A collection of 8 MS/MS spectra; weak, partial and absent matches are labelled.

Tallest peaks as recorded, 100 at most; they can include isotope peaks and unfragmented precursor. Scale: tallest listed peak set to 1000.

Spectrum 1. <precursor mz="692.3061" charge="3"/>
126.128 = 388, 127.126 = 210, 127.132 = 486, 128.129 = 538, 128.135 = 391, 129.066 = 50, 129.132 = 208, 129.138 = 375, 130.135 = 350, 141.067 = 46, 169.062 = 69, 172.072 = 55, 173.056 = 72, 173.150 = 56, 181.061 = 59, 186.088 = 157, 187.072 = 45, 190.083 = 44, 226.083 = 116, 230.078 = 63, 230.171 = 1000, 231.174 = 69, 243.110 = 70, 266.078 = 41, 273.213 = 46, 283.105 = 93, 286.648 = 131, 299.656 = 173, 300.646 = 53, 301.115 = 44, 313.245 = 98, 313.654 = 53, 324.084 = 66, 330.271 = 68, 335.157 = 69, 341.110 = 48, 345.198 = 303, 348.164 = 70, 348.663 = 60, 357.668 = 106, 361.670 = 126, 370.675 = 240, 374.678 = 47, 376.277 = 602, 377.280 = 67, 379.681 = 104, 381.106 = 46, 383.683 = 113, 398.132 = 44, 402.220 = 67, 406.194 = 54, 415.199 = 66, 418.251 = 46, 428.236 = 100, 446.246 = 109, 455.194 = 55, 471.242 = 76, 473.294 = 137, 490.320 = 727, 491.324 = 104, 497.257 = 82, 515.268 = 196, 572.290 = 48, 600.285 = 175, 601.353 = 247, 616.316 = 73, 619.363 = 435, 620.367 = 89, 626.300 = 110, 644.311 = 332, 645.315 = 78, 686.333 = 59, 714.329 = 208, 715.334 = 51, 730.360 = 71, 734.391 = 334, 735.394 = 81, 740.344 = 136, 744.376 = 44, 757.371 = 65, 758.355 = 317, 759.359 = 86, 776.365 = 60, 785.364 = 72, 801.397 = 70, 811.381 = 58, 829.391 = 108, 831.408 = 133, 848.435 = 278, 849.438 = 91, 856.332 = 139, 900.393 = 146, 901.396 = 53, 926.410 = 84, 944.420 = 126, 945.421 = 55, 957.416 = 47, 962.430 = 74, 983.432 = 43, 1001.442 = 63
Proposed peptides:
1. (tmt)-DTS(ph)ENADGQNDENK(tmt) [very likely, 95%]
Calculated monoisotopic mass: 2073.8894 Da | Matched intensity: 68% | Order not shown by the fragments: S3-N5, A6-Q9
Identified fragments:
376.277,y1 +K(tmt)
490.320,y2 +N
619.363,y3 +E
734.391,y4 +D
848.435,y5 +N
345.198,b1 +(tmt)-D
446.246,b2 +T
856.332,b5 +S(ph)EN
473.294,y2-NH3
601.353,y3-H2O
831.408,y5-NH3
428.236,b2-H2O
515.268,b3-H3PO4
644.311,b4-H3PO4
758.355,b5-H3PO4
829.391,b6-H3PO4
944.420,b7-H3PO4
1001.442,b8-H3PO4
418.251,a2
173.056,DG internal
186.088,NA internal
187.072,AD internal
230.078,ND internal
243.110,QN internal
301.115,NAD internal
230.171,tag ion
126.128,reporter ion
127.126,reporter ion
127.132,reporter ion
128.129,reporter ion
128.135,reporter ion
129.132,reporter ion
129.138,reporter ion
130.135,reporter ion
231.174,tag ion isotope
377.280,y1 isotope
491.324,y2 isotope
620.367,y3 isotope
645.315,b4-H3PO4 isotope
735.394,y4 isotope
759.359,b5-H3PO4 isotope
849.438,y5 isotope
945.421,b7-H3PO4 isotope

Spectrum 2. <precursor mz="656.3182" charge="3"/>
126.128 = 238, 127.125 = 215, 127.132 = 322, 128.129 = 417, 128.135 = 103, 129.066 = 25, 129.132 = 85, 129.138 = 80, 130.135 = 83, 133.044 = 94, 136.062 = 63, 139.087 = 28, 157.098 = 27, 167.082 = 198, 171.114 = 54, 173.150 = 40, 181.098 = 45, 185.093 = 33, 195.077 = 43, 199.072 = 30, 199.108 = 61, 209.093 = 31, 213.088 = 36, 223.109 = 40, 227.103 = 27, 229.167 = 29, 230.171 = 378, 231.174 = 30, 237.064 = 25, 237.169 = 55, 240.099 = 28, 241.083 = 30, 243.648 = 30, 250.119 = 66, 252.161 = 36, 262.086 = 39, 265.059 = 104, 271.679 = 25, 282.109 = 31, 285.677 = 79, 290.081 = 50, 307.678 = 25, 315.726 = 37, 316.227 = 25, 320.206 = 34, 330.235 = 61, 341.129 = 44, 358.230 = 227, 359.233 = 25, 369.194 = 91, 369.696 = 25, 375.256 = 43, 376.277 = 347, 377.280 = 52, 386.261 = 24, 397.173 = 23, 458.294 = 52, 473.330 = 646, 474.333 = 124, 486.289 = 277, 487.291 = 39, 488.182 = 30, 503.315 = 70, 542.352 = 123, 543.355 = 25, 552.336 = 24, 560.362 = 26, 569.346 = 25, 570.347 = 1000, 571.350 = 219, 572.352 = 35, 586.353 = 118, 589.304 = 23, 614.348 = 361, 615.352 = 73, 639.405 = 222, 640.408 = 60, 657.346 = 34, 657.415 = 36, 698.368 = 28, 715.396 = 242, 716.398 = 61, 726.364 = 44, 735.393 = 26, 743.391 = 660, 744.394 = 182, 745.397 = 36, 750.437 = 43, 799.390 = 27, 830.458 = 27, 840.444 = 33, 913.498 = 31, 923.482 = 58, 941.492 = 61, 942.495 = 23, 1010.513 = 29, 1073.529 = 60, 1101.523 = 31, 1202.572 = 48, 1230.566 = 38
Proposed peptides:
1. (tmt)-QQQEPTC(cam)EPS(ph)PK(tmt) [near certain, 99%]
Calculated monoisotopic mass: 1965.9273 Da | Matched intensity: 72% | Order not shown by the fragments: P9-S10
Identified fragments:
376.277,y1 +K(tmt)
473.330,y2 +P
237.169,y2 2+
369.194,y4 2+ +PS(ph)
358.230,b1 +(tmt)-Q
486.289,b2 +Q
614.348,b3 +Q
743.391,b4 +E
840.444,b5 +P
941.492,b6 +T
1101.523,b7 +C(cam)
1230.566,b8 +E
542.352,y3-H3PO4
271.679,y3-H3PO4 2+
639.405,y4-H3PO4
320.206,y4-H3PO4 2+
726.364,b4-NH3
923.482,b6-H2O
330.235,a1
458.294,a2
586.353,a3
715.396,a4
913.498,a6
1073.529,a7
1202.572,a8
171.114,PT-CO internal
181.098,PT-H2O internal
199.108,PT internal
209.093,EP-H2O internal
227.103,EP internal
237.064,PS(ph)-CO internal
262.086,TC(cam) internal
265.059,PS(ph) internal
290.081,C(cam)E internal
488.182,EPTC(cam) internal
133.044,imm C(cam)
230.171,tag ion
126.128,reporter ion
127.125,reporter ion
127.132,reporter ion
128.129,reporter ion
128.135,reporter ion
129.132,reporter ion
129.138,reporter ion
130.135,reporter ion
231.174,tag ion isotope
359.233,b1 isotope
369.696,y4 2+ isotope
377.280,y1 isotope
474.333,y2 isotope
487.291,b2 isotope
543.355,y3-H3PO4 isotope
615.352,b3 isotope
640.408,y4-H3PO4 isotope
716.398,a4 isotope
744.394,b4 isotope
745.397,b4 2nd isotope
942.495,b6 isotope

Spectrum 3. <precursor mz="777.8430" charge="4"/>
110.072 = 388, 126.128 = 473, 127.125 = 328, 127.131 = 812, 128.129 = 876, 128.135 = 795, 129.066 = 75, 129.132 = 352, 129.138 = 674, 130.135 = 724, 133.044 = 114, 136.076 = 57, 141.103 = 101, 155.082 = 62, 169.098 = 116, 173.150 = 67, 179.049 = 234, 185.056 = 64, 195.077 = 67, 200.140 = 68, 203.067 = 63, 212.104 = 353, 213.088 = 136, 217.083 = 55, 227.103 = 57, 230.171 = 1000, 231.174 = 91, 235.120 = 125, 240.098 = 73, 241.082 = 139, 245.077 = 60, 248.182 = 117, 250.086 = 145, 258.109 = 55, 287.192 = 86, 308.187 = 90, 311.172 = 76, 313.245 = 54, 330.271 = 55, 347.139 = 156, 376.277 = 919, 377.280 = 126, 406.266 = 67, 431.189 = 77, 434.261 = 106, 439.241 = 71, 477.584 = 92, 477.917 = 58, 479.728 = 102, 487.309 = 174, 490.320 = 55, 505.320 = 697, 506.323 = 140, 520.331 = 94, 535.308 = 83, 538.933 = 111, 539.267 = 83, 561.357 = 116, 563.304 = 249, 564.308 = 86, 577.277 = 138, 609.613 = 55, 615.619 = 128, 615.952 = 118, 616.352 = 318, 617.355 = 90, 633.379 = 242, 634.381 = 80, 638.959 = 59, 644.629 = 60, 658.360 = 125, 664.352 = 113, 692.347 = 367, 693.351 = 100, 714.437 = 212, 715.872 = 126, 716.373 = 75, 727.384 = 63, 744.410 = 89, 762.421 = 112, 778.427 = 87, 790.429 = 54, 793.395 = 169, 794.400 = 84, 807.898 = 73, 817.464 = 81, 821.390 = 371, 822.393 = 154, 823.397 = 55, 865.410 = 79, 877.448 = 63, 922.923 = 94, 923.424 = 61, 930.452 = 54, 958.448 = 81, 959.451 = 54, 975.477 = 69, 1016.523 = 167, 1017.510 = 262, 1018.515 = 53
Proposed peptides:
1. (tmt)-GFEEEHK(tmt)DS(ph)DDDSSDDEQEK(tmt) [very likely, 95%]
Calculated monoisotopic mass: 3107.3337 Da | Matched intensity: 74% | Order not shown by the fragments: S9-D15
Identified fragments:
376.277,y1 +K(tmt)
505.320,y2 +E
633.379,y3 +Q
762.421,y4 +E
877.448,y5 +D
287.192,b1 +(tmt)-G
434.261,b2 +F
563.304,b3 +E
692.347,b4 +E
821.390,b5 +E
958.448,b6 +H
479.728,b6 2+
658.360,b7 2+ +K(tmt)
715.872,b8 2+ +D
477.584,b8 3+
487.309,y2-H2O
616.352,y3-NH3
308.187,y3-H2O 2+
744.410,y4-H2O
807.898,b10-H3PO4 2+
865.410,b11-H3PO4 2+
922.923,b12-H3PO4 2+
406.266,a2
535.308,a3
664.352,a4
793.395,a5
930.452,a6
185.056,DS-H2O internal
203.067,DS internal
217.083,DE-CO internal
240.098,EQ-H2O internal
245.077,DE internal
258.109,EQ internal
110.072,imm H
230.171,tag ion
126.128,reporter ion
127.125,reporter ion
127.131,reporter ion
128.129,reporter ion
128.135,reporter ion
129.132,reporter ion
129.138,reporter ion
130.135,reporter ion
231.174,tag ion isotope
377.280,y1 isotope
477.917,b8 3+ isotope
506.323,y2 isotope
564.308,b3 isotope
617.355,y3-NH3 isotope
634.381,y3 isotope
693.351,b4 isotope
716.373,b8 2+ isotope
794.400,a5 isotope
822.393,b5 isotope
823.397,b5 2nd isotope
923.424,b12-H3PO4 2+ isotope
959.451,b6 isotope

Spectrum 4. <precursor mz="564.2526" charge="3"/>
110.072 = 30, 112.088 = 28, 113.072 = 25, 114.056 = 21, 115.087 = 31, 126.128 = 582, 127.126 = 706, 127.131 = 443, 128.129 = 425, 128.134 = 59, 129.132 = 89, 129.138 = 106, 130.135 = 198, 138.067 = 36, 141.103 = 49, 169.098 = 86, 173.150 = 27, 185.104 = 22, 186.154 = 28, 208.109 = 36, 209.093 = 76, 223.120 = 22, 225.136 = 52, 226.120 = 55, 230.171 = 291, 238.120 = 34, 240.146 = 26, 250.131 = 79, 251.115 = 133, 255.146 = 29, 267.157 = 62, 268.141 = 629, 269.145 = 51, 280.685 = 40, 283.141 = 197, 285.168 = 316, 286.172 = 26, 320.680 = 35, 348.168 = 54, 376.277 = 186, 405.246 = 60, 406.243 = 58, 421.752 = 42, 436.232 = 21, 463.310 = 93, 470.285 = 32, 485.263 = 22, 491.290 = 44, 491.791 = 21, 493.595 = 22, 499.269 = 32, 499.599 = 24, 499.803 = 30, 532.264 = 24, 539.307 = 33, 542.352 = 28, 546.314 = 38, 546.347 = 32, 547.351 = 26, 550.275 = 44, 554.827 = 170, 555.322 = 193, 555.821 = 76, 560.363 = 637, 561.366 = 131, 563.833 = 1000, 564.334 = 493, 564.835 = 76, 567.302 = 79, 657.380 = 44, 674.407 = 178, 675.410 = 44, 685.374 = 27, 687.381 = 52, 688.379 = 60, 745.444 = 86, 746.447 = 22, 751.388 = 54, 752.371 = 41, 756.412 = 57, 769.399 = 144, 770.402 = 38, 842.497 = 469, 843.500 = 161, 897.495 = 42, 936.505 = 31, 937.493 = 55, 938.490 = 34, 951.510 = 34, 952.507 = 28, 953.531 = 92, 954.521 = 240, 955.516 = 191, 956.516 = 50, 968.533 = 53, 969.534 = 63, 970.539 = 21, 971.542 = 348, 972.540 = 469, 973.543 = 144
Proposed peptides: no confident match

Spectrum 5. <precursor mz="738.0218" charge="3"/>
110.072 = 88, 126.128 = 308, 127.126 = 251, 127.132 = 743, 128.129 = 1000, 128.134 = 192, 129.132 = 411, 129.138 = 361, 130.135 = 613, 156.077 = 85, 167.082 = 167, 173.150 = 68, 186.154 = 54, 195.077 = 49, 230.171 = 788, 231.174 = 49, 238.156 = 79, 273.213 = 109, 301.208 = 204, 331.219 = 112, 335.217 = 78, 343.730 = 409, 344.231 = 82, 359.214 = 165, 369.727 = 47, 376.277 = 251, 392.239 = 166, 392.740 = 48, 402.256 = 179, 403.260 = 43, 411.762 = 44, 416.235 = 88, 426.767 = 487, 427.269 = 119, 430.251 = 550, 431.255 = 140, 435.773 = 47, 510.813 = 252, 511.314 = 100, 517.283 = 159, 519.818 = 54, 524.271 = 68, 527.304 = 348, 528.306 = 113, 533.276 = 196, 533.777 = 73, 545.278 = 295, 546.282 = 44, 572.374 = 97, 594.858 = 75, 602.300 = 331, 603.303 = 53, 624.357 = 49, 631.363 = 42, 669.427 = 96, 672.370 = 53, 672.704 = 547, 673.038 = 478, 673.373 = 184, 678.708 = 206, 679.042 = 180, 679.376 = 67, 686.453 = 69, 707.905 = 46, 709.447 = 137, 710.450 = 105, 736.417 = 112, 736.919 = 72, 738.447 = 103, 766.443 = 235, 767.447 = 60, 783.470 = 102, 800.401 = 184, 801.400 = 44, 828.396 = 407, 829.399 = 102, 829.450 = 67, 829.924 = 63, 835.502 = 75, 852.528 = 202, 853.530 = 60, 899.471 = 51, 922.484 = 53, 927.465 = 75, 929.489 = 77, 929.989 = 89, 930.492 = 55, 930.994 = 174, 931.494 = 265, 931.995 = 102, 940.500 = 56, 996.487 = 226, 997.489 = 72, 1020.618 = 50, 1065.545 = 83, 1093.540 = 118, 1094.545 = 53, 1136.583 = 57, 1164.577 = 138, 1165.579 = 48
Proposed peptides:
1. (tmt)-EGEGPEVS(ph)PAPS(ph)PGRK(tmt) [near certain, 99%]
Calculated monoisotopic mass: 2211.0380 Da | Matched intensity: 58% | Order not shown by the fragments: P5-E6, S8-S12, P13-R15
Identified fragments:
376.277,y1 +K(tmt)
686.453,y4 +PGR
343.730,y4 2+
359.214,b1 +(tmt)-E
416.235,b2 +G
545.278,b3 +E
602.300,b4 +G
828.396,b6 +PE
927.465,b7 +V
572.374,y3-NH3
669.427,y4-NH3
335.217,y4-NH3 2+
852.528,y6-H3PO4
426.767,y6-H3PO4 2+
1020.618,y8-H3PO4
510.813,y8-H3PO4 2+
996.487,b8-H3PO4
1093.540,b9-H3PO4
1164.577,b10-H3PO4
331.219,a1
517.283,a3
800.401,a6
899.471,a7
230.171,tag ion
126.128,reporter ion
127.126,reporter ion
127.132,reporter ion
128.129,reporter ion
128.134,reporter ion
129.132,reporter ion
129.138,reporter ion
130.135,reporter ion
231.174,tag ion isotope
344.231,y4 2+ isotope
427.269,y6-H3PO4 2+ isotope
511.314,y8-H3PO4 2+ isotope
546.282,b3 isotope
603.303,b4 isotope
801.400,a6 isotope
829.399,b6 isotope
853.530,y6-H3PO4 isotope
997.489,b8-H3PO4 isotope
1094.545,b9-H3PO4 isotope
1165.579,b10-H3PO4 isotope

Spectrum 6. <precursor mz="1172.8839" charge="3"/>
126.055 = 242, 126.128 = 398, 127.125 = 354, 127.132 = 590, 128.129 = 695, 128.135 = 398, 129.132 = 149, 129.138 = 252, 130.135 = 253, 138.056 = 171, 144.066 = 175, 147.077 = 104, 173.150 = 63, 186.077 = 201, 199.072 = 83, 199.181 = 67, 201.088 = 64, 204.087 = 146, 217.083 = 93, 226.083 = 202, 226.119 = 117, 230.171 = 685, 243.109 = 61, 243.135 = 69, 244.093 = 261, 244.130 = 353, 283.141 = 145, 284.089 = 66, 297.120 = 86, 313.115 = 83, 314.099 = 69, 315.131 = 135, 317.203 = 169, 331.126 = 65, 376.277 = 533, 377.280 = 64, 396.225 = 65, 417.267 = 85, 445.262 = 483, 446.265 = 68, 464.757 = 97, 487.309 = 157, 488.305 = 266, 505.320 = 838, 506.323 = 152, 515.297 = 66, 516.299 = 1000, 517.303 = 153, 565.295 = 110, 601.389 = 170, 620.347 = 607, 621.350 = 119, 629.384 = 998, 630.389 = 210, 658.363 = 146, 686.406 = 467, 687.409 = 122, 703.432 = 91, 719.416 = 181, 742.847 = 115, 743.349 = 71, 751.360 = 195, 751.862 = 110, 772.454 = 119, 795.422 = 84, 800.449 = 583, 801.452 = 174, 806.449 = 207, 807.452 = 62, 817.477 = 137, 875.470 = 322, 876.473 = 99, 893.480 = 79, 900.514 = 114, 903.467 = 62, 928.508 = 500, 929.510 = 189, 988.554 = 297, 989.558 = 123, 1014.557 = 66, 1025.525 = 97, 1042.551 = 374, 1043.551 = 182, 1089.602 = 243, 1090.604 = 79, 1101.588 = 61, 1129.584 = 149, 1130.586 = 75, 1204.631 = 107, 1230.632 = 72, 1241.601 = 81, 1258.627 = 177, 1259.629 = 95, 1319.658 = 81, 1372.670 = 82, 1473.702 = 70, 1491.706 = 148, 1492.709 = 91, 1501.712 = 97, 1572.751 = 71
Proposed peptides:
1. (tmt)-SQALGNQNSENEALLEGDDDTLS(ph)SVDEK(tmt) [very likely, 90%]
Calculated monoisotopic mass: 3515.6194 Da | Matched intensity: 84% | Order not shown by the fragments: L14-S23
Identified fragments:
376.277,y1 +K(tmt)
505.320,y2 +E
620.347,y3 +D
719.416,y4 +V
806.449,y5 +S
317.203,b1 +(tmt)-S
445.262,b2 +Q
516.299,b3 +A
629.384,b4 +L
686.406,b5 +G
800.449,b6 +N
928.508,b7 +Q
1042.551,b8 +N
1129.584,b9 +S
1258.627,b10 +E
1372.670,b11 +N
1501.712,b12 +E
1572.751,b13 +A
487.309,y2-H2O
875.470,y6-H3PO4
988.554,y7-H3PO4
1089.602,y8-H3PO4
1204.631,y9-H3PO4
1319.658,y10-H3PO4
1491.706,y12-H3PO4
1025.525,b8-NH3
1241.601,b10-NH3
417.267,a2
488.305,a3
601.389,a4
772.454,a6
900.514,a7
1014.557,a8
1101.588,a9
1230.632,a10
1473.702,a12
199.072,SE-H2O internal
201.088,EA internal
217.083,SE internal
226.083,EN-H2O internal
243.109,NQ internal
243.135,LE internal
244.093,EN internal
297.120,NEA-H2O internal
313.115,NSE-H2O internal
315.131,NEA internal
331.126,NSE internal
230.171,tag ion
126.128,reporter ion
127.125,reporter ion
127.132,reporter ion
128.129,reporter ion
128.135,reporter ion
129.132,reporter ion
129.138,reporter ion
130.135,reporter ion
377.280,y1 isotope
446.265,b2 isotope
506.323,y2 isotope
517.303,b3 isotope
621.350,y3 isotope
630.389,b4 isotope
687.409,b5 isotope
801.452,b6 isotope
807.452,y5 isotope
876.473,y6-H3PO4 isotope
929.510,b7 isotope
989.558,y7-H3PO4 isotope
1043.551,b8 isotope
1090.604,y8-H3PO4 isotope
1130.586,b9 isotope
1259.629,b10 isotope
1492.709,y12-H3PO4 isotope

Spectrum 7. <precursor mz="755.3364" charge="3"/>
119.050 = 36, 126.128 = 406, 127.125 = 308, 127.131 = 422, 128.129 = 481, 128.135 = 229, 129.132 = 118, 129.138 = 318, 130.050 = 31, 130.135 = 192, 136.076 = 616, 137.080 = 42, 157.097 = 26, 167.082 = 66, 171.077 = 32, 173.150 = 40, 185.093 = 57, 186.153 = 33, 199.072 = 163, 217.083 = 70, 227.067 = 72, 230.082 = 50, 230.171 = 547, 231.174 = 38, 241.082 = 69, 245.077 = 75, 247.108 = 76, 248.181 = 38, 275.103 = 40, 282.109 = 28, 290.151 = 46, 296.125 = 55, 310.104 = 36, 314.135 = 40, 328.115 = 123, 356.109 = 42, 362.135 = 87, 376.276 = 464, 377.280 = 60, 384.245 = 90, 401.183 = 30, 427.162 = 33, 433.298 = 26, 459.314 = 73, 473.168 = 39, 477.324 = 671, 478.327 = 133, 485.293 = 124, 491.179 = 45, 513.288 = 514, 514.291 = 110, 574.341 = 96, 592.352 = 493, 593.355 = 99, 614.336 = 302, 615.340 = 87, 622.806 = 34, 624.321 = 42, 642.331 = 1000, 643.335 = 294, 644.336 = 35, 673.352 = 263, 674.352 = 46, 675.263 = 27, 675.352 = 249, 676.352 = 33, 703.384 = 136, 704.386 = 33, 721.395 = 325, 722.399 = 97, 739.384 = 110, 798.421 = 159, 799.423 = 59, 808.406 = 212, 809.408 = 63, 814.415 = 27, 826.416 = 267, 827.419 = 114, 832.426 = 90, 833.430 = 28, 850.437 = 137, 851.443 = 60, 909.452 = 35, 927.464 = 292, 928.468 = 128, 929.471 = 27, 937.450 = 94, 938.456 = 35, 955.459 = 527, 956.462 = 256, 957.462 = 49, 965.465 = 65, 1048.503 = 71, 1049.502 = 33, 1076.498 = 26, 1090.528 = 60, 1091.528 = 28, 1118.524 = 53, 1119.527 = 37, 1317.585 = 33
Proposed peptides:
1. (tmt)-PGEEPSEYT(ph)DEEDTK(tmt) [near certain, 99%]
Calculated monoisotopic mass: 2262.9823 Da | Matched intensity: 88% | Order not shown by the fragments: P1-G2
Identified fragments:
376.276,y1 +K(tmt)
477.324,y2 +T
592.352,y3 +D
721.395,y4 +E
850.437,y5 +E
965.465,y6 +D
384.245,b2 +(tmt)-PG
513.288,b3 +E
642.331,b4 +E
739.384,b5 +P
826.416,b6 +S
955.459,b7 +E
1118.524,b8 +Y
459.314,y2-H2O
574.341,y3-H2O
703.384,y4-H2O
832.426,y5-H2O
1048.503,y7-H3PO4
624.321,b4-H2O
808.406,b6-H2O
937.450,b7-H2O
485.293,a3
614.336,a4
798.421,a6
927.464,a7
1090.528,a8
157.097,PS-CO internal
167.082,PS-H2O internal
185.093,PS internal
199.072,SE-H2O internal
217.083,SE internal
227.067,DE-H2O internal
245.077,DE internal
296.125,EPS-H2O internal
314.135,EPS internal
136.076,imm Y
230.171,tag ion
126.128,reporter ion
127.125,reporter ion
127.131,reporter ion
128.129,reporter ion
128.135,reporter ion
129.132,reporter ion
129.138,reporter ion
130.135,reporter ion
137.080,imm Y isotope
231.174,tag ion isotope
377.280,y1 isotope
478.327,y2 isotope
514.291,b3 isotope
593.355,y3 isotope
615.340,a4 isotope
643.335,b4 isotope
644.336,b4 2nd isotope
704.386,y4-H2O isotope
722.399,y4 isotope
799.423,a6 isotope
809.408,b6-H2O isotope
827.419,b6 isotope
833.430,y5-H2O isotope
851.443,y5 isotope
928.468,a7 isotope
929.471,a7 2nd isotope
938.456,b7-H2O isotope
956.462,b7 isotope
957.462,b7 2nd isotope
1049.502,y7-H3PO4 isotope
1091.528,a8 isotope
1119.527,b8 isotope

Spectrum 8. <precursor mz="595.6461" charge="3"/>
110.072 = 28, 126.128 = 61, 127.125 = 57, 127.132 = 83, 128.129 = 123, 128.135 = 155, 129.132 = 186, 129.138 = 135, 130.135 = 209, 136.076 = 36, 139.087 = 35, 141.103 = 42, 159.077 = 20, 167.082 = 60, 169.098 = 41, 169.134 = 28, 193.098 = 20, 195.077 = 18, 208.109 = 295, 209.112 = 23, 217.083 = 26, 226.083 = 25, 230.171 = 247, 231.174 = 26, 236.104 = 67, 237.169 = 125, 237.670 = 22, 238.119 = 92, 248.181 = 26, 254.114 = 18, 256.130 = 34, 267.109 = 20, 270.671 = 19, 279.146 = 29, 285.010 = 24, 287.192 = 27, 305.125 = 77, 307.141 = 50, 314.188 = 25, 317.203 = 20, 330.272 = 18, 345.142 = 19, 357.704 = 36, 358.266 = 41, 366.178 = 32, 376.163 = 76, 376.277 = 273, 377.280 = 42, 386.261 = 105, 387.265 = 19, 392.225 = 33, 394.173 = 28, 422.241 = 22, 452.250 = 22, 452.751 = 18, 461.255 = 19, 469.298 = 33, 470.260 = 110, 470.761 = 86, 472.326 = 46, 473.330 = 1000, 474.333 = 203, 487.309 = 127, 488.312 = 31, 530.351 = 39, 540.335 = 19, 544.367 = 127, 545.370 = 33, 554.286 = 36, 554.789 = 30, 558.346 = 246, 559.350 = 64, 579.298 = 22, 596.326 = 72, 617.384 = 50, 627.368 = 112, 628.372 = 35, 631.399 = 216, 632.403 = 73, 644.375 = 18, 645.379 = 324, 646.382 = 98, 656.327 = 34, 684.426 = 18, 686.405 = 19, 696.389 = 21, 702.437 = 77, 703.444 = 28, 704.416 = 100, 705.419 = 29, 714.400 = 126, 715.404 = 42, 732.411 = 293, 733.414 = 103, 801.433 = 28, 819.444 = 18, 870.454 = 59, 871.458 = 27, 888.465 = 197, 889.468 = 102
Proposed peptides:
1. (tmt)-GVTASSSS(ph)PASAPK(tmt) [very likely, 95%]
Calculated monoisotopic mass: 1783.9123 Da | Matched intensity: 77% | Order not shown by the fragments: S8-P9
Identified fragments:
376.277,y1 +K(tmt)
473.330,y2 +P
237.169,y2 2+
544.367,y3 +A
631.399,y4 +S
702.437,y5 +A
287.192,b1 +(tmt)-G
386.261,b2 +V
487.309,b3 +T
558.346,b4 +A
645.379,b5 +S
732.411,b6 +S
819.444,b7 +S
684.426,y5-H2O
469.298,b3-H2O
540.335,b4-H2O
627.368,b5-H2O
714.400,b6-H2O
801.433,b7-H2O
888.465,b8-H3PO4
358.266,a2
530.351,a4
617.384,a5
704.416,a6
141.103,PA-CO internal
159.077,AS internal
169.098,PA internal
238.119,PAS-H2O internal
256.130,PAS internal
230.171,tag ion
126.128,reporter ion
127.125,reporter ion
127.132,reporter ion
128.129,reporter ion
128.135,reporter ion
129.132,reporter ion
129.138,reporter ion
130.135,reporter ion
231.174,tag ion isotope
237.670,y2 2+ isotope
377.280,y1 isotope
387.265,b2 isotope
474.333,y2 isotope
488.312,b3 isotope
545.370,y3 isotope
559.350,b4 isotope
628.372,b5-H2O isotope
632.403,y4 isotope
646.382,b5 isotope
703.444,y5 isotope
705.419,a6 isotope
715.404,b6-H2O isotope
733.414,b6 isotope
889.468,b8-H3PO4 isotope

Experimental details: The sample was obtained from Mus musculus. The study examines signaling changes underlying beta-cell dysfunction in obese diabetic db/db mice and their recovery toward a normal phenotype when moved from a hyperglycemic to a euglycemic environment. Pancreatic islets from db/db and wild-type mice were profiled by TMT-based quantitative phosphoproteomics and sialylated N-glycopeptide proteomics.